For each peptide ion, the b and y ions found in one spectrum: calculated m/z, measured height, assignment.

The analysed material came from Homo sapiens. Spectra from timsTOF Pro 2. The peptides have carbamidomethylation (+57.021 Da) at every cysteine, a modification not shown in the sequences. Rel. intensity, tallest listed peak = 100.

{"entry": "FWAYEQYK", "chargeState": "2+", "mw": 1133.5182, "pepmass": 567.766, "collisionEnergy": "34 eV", "masses": [310.176, 334.155, 405.192, 438.235, 567.277, 730.341, 801.378, 825.357, 987.457, 988.420], "heights": [20, 46, 14, 24, 15, 18, 100, 18, 24, 14], "ion": ["y2", "b2", "b3", "y3", "y4", "y5", "y6", "b6", "y7", "b7"]}

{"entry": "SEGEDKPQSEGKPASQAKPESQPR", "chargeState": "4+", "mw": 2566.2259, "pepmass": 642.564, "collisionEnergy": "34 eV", "masses": [487.262, 564.294, 616.305, 646.268, 648.339, 713.358], "heights": [38, 54, 66, 46, 100, 66], "ion": ["y4", "y10++", "y5", "b6", "y12++", "y6"]}

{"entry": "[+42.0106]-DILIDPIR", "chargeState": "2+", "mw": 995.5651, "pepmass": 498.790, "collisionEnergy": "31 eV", "masses": [271.129, 288.203, 385.256, 613.367, 709.377, 726.451], "heights": [57, 57, 56, 100, 44, 96], "ion": ["b2", "y2", "y3", "y5", "b6", "y6"]}

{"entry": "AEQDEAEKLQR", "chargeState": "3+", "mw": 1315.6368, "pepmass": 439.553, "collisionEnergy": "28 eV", "masses": [303.178, 372.722, 416.262, 544.357, 558.786, 673.399, 873.479, 988.506], "heights": [69, 100, 81, 66, 78, 46, 26, 41], "ion": ["y2", "y6++", "y3", "y4", "y9++", "y5", "y7", "y8"]}